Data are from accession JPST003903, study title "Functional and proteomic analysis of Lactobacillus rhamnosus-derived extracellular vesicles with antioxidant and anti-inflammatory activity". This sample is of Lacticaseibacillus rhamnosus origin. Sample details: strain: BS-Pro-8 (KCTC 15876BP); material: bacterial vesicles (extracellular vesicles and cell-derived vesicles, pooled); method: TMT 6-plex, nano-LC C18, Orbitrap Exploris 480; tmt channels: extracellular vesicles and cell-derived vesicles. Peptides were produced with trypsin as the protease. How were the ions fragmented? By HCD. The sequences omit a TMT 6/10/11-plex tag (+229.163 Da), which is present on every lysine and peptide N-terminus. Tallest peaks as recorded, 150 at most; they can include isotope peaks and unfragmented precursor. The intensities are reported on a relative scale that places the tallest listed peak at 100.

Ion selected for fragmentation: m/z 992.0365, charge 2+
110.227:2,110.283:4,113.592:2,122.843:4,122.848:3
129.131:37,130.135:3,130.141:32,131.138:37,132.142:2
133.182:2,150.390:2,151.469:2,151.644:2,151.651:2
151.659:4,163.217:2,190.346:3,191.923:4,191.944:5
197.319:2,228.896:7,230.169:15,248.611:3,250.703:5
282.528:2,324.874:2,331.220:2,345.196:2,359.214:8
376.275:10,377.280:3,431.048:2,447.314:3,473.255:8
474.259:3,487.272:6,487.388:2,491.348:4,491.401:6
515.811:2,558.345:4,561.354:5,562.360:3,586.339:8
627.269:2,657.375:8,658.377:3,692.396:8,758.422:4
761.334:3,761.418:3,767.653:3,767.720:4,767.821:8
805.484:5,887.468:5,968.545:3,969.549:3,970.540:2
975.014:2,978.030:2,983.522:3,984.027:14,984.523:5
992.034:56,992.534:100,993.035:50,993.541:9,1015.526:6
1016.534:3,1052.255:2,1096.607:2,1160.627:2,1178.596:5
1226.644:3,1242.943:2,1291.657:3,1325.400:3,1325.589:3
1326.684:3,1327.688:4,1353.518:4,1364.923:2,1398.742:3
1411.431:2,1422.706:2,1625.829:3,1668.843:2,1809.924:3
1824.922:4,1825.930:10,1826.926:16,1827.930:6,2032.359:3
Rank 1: ENLATEQYLMNAK 0.99
Molecular formula: C81[13C]8H145N19[15N]2O27S
Calculated monoisotopic mass: 1982.0549 Da
Error: +1.8 ppm
Explained intensity: 69%
Backbone bonds with an ion: 12 of 12
Precursor neutral mass: 1982.058 Da
Peak assignments: reporter (129.131), reporter (130.135), reporter (130.141), reporter (131.138), reporter+i (132.142), intact tag (230.169), a1 (331.220), b1 (359.214), y1 (376.275), y1+i (377.280), y2 (447.314), b2 (473.255), b2+i (474.259), a3 (558.345), y3 (561.354), y3+i (562.360), b3 (586.339), b4 (657.375), b4+i (658.377), y4 (692.396), b5 (758.422), y5 (805.484), b6 (887.468), y6 (968.545), y6+i (969.549), precursor-NH3^2 (983.522), precursor^2 (992.034), precursor^2+i (992.534), precursor^2+2i (993.035), precursor^2+3i (993.541), b7 (1015.526), b7+i (1016.534), y7 (1096.607), b8 (1178.596), b9 (1291.657), y9 (1326.684), y9+i (1327.688), b10 (1422.706)